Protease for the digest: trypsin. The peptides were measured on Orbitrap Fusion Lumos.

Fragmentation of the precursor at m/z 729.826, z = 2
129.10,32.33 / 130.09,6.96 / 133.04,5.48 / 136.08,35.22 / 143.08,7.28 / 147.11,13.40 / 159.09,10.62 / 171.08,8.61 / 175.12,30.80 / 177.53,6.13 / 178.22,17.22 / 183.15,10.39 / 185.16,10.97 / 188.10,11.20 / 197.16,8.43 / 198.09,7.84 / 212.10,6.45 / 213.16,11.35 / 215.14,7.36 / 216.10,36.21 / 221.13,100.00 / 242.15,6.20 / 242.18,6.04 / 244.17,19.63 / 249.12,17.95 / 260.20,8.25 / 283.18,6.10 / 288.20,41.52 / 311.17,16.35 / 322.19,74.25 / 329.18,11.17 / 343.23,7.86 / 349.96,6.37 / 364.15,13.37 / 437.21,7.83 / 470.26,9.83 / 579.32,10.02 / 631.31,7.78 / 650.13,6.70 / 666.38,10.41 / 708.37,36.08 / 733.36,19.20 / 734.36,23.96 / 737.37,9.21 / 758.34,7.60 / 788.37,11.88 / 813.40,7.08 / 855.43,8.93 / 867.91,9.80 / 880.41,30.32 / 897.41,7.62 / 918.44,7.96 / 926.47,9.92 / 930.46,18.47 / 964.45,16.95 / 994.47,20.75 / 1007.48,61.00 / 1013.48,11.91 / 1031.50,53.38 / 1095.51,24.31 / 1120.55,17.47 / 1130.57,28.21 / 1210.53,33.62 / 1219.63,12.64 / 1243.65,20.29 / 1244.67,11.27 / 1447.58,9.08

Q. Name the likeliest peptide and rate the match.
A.
1) TFDTNGDGTIDFR, 0.99

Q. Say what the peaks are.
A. 175.12 is y1, 221.13 is a2, 249.12 is b2, 322.19 is y2, 364.15 is b3, 437.21 is y3, 708.37 is y6, 880.41 is y8, 994.47 is y9, 1095.51 is y10, 1210.53 is y11